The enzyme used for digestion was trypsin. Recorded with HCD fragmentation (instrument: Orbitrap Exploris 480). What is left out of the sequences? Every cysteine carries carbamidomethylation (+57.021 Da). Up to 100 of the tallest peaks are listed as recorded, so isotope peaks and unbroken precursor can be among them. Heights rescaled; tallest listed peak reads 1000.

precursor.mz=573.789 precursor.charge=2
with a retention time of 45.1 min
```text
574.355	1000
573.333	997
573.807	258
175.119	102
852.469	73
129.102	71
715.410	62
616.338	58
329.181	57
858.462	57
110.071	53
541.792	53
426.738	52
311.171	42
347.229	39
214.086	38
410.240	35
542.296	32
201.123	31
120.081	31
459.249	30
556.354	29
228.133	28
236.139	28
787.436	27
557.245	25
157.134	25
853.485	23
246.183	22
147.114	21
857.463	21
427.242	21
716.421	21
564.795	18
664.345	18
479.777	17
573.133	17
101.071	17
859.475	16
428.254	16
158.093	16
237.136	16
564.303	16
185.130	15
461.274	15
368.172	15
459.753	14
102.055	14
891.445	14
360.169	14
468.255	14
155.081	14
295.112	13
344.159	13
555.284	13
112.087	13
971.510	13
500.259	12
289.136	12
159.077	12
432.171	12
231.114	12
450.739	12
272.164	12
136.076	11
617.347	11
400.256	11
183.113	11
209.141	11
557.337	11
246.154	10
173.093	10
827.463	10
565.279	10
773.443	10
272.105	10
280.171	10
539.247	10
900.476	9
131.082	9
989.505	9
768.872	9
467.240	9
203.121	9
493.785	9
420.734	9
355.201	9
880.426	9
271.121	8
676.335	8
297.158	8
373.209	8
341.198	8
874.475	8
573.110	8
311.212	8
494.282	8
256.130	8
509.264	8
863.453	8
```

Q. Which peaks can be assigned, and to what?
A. 175.119 is y1, 246.154 is y2, 616.338 is y5, 715.410 is y6, 852.469 is y7, 426.738 is y7++, 500.259 is y8++, 295.112 is b2, 432.171 is b3, 158.093 is y1-NH3, 468.255 is y8-CH4SO++, 231.114 is b2-CH4SO, 368.172 is b3-CH4SO, 467.240 is b4-CH4SO, 541.792 is precursor-CH4SO++, 564.795 is precursor-H2O++, 565.279 is precursor-NH3++, 101.071 is Imm-Q, 102.055 is Imm-E, 110.071 is Imm-H, 112.087 is Imm-R-NH3, 120.081 is Imm-F, 427.242 is y7++ iso1, 542.296 is precursor-CH4SO++ iso1, 617.347 is y5 iso1

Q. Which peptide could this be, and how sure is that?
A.
  FM(+15.99)HVQELAR - 0.99

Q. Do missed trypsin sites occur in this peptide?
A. It has none.